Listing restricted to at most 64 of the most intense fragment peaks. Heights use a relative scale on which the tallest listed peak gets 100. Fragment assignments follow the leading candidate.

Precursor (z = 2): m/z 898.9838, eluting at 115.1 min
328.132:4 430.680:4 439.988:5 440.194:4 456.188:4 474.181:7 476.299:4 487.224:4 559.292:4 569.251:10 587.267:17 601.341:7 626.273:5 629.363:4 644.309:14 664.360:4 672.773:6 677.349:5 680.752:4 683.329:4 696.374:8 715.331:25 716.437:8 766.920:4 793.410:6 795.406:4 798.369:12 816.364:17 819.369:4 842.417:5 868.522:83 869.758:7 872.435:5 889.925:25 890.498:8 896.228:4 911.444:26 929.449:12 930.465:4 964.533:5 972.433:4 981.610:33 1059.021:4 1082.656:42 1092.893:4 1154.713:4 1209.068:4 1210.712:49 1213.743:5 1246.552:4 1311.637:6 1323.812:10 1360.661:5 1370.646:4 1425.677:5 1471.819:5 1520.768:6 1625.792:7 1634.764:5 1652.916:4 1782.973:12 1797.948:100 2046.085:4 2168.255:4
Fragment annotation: 868.52 [y7], 981.61 [y8 +L], 1082.66 [y9 +T], 1210.71 [y11 +GA], 1323.81 [y12 +L], 474.18 [b5], 587.27 [b6 +L], 715.33 [b8 +GA], 816.36 [b9 +T], 929.45 [b10 +L], 569.25 [b6-H2O], 626.27 [b7-H2O], 798.37 [b9-H2O], 911.44 [b10-H2O]
Rank 1: AGESELGATLPELQLLR 0.90
Modifications: none; Elemental formula: C78H133N21O27; Mass error: -8.3 ppm; Bond coverage: 5 of 16; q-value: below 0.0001; From protein: Tetratricopeptide repeat protein 22 (TTC22, Q5TAA0); Observed mass: 1795.953 Da; Stretches of unproven order: A1-E5, G7-A8, P11-R17

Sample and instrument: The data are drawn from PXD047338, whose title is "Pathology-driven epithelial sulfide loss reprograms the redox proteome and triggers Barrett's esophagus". Species sampled: Homo sapiens. Sample conditions: material: esophageal biopsy. Proteins were proteolysed with trypsin. Tandem mass spectra were obtained on timsTOF Pro 2.